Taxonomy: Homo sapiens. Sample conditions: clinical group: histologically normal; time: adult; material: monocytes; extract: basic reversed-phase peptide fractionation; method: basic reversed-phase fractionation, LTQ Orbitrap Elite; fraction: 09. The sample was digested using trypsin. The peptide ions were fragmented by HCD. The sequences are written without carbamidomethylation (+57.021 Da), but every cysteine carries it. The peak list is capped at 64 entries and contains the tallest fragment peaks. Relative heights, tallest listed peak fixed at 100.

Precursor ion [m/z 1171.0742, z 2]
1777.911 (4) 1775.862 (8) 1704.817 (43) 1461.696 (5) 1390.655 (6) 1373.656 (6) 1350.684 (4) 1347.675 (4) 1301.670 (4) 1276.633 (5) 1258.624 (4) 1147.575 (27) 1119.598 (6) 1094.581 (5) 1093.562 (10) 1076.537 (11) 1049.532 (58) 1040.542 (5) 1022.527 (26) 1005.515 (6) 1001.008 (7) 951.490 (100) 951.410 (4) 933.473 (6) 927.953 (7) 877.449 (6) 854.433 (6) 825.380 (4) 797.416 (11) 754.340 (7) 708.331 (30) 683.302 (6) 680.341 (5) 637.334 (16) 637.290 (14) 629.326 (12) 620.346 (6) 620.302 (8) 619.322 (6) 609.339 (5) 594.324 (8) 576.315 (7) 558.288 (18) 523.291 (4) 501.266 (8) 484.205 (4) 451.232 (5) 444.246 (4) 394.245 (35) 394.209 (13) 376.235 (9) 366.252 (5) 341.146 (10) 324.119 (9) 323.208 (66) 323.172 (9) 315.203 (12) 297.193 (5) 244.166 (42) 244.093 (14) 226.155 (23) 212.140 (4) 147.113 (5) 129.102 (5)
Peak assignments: 147.113 y1 | 244.166 y2 | 315.203 y3 | 444.246 y4 | 501.266 y5 | 558.288 y6 | 629.326 y7 | 797.416 y9 | 854.433 y10 | 951.490 y11 | 1022.527 y12 | 1093.562 y13 | 1704.817 y18 | 1775.862 y19 | 1001.008 y21++ | 1049.532 y22++ | 244.093 b2 | 341.146 b3 | 637.334 b6 | 1390.655 b13 | 129.102 y1-H2O | 226.155 y2-H2O | 297.193 y3-H2O | 933.473 y11-H2O | 1076.537 y13-NH3 | 1461.696 y16-NH3 | 619.322 b6-H2O | 620.302 b6-NH3 | 609.339 a6 | 323.172 int. APGP | 323.208 int. PPK | 394.209 int. PGPAA | 394.245 int. PPKA | 451.232 int. PGPAAG | 484.205 int. PEQE | 523.291 int. PKAPE | 683.302 int. PEQEQA
Interpretation: (carb)-AEPPKAPEQEQAAPGPAAGGEAPK
Est. probability: 99%
Chemical formula: C100H157N29O36
Monoisotopic mass: 2340.1346 Da
Measured neutral mass: 2340.134 Da